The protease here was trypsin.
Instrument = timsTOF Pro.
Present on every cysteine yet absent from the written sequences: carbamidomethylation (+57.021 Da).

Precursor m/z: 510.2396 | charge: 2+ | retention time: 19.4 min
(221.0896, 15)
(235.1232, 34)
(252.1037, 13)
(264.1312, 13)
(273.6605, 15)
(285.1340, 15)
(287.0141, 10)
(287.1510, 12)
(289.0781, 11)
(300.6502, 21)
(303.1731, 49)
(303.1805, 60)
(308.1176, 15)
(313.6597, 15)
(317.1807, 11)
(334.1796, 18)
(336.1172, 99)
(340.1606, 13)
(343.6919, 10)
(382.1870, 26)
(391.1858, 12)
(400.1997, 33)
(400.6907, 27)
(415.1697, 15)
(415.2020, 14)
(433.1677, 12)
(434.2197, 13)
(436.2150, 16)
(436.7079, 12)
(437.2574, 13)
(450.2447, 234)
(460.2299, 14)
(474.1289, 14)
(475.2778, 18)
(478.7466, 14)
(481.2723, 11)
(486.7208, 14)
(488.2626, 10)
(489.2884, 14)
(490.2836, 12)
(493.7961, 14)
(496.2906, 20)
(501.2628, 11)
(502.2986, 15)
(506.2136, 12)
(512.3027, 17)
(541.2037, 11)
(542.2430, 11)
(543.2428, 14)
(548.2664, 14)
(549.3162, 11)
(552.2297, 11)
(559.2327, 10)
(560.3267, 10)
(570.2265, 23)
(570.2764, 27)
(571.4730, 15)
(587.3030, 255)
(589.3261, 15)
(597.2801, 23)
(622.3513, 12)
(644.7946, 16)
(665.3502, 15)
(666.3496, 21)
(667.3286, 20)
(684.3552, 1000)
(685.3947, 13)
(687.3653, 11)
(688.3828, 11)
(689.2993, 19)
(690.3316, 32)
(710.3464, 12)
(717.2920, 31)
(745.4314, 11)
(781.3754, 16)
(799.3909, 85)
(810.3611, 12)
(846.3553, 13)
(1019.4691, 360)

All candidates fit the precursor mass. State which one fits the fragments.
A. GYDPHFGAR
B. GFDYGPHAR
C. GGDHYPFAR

Choose A, GYDPHFGAR. The matched b and y ions number 11 for A, 0 for B and 1 for C.

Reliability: almost certain, 99%
Matched peaks: y6 at 684.3552; prec at 1019.4691; y5 at 587.3030; y4 at 450.2447; b3 at 336.1172; y7 at 799.3909; y3 at 303.1805; y7(2+) at 400.1997; b6 at 717.2920; y5-NH3 at 570.2764; int PHF at 382.1870; b5 at 570.2265; y6-NH3 at 667.3286; a6 at 689.2993; y7-H2O at 781.3754; int HF at 285.1340; b2 at 221.0896; b4 at 433.1677; y7-H2O(2+) at 391.1858; b5-H2O at 552.2297